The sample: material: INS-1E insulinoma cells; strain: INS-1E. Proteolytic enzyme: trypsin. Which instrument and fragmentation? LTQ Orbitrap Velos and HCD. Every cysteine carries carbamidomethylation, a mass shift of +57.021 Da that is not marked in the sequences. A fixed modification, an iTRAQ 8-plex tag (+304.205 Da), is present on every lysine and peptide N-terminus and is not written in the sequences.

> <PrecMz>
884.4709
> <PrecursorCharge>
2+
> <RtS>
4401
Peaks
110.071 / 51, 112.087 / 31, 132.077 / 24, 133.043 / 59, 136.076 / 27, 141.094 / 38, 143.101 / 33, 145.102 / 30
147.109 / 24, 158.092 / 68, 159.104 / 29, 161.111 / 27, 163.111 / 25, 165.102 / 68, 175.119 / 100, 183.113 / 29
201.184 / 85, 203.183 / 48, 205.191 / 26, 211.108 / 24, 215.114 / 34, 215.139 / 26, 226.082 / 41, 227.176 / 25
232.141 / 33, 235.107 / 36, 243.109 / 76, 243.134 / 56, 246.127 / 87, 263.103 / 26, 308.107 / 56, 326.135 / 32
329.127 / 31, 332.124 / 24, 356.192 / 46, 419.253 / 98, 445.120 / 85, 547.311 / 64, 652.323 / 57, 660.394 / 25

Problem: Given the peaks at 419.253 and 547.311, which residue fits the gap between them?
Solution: The residue mass of glutamine (Q) is 128.059, which matches the gap of 128.058.

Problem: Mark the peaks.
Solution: 175.119 is y1 +R, 232.141 is y2 +G, 652.323 is y5 +FCI, 419.253 is b1 +N, 547.311 is b2 +Q, 660.394 is b3 +L, 158.092 is y1-NH3, 215.114 is y2-NH3, 112.087 is imm. R-NH3, 133.043 is imm. C(cam)

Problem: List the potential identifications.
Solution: NQLLEVDFCIGR
Est. probability: 99%

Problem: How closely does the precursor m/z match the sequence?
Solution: Error in ppm: -1.1 (calculated m/z 884.4719).